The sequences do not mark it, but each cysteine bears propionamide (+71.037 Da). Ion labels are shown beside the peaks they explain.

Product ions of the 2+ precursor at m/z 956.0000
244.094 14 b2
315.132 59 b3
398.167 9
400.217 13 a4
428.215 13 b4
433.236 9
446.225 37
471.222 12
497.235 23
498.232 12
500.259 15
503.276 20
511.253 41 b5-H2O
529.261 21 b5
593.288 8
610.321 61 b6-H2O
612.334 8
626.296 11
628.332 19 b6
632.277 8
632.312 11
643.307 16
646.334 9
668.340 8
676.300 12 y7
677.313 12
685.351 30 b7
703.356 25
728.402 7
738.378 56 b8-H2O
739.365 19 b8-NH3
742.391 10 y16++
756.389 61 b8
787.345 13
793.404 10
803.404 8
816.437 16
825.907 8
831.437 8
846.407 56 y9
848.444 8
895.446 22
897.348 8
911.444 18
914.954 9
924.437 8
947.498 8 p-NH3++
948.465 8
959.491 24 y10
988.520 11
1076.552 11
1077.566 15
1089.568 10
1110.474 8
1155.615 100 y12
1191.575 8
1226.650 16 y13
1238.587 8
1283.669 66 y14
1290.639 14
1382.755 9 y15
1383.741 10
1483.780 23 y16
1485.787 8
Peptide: DQAITVGAPVIGLNDSGGAR 99%
Calculated mass: 1909.9858 Da
Mass error: -0.2 ppm
Bond coverage: 10 of 19
Source protein: Propionyl-CoA carboxylase beta chain, mitochondrial (PCCB, P05166)
Location: 146-165
Neutral mass: 1909.985 Da
Peptide ends: one end was not made by the enzyme
Order taken from the database: D1-Q2, P9-V10, G12-L13, N14-R20

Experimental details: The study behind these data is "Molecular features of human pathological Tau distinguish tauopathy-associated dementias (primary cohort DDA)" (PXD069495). Sample: Homo sapiens. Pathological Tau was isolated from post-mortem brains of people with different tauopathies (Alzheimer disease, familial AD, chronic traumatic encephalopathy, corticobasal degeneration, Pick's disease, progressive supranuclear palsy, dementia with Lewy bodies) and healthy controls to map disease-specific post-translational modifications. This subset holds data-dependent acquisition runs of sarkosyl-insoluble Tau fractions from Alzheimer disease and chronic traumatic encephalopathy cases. Conditions of this sample: material: cerebral cortex; clinical group: Alzheimer disease; extract: sarkosyl-insoluble fraction. Proteins were subjected to digestion with trypsin. Measurements were performed with timsTOF Pro as the instrument.